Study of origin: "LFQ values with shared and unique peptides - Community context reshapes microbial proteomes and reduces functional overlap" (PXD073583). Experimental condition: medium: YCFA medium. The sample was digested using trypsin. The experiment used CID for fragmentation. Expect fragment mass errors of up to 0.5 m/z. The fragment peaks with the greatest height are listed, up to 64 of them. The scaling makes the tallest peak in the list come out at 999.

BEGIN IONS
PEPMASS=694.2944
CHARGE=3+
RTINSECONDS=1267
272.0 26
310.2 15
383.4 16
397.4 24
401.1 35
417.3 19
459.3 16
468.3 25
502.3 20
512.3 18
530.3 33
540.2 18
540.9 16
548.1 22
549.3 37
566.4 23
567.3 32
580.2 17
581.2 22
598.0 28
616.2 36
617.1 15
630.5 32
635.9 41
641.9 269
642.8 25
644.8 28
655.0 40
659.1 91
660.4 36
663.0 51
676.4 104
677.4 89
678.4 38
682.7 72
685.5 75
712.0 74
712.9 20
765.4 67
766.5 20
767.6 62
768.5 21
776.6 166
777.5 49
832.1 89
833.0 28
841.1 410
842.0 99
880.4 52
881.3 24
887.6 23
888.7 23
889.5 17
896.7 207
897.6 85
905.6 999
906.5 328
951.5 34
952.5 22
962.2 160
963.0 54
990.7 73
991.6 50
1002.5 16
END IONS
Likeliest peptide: TGIEEENNDKADSEEDSAK
How sure: confident, 99%
Chemical formula: C81H129N23O41
Error: -4.9 ppm
Backbone bonds with an ion: 10 of 18
Protein match: Uncharacterized protein (SAMN02745229_00324, A0A1M5QJ88)
Protein positions: 127-145
Observed mass: 2079.861 Da
Stretches of unproven order: T1-G2, N7-D9, S13-E14, E15-K19
Peak assignments:
549.3: y5
765.4: y7
880.4: y8
951.5: y9
712.0: y13^2
776.6: y14^2
841.1: y15^2
905.6: y16^2
962.2: y17^2
641.9: y17^3
401.1: b4
530.3: b5
1002.5: b9
659.1: b12^2
896.7: y16-H2O^2 or y16-NH3^2
766.5: y7+i
881.3: y8+i
952.5: y9+i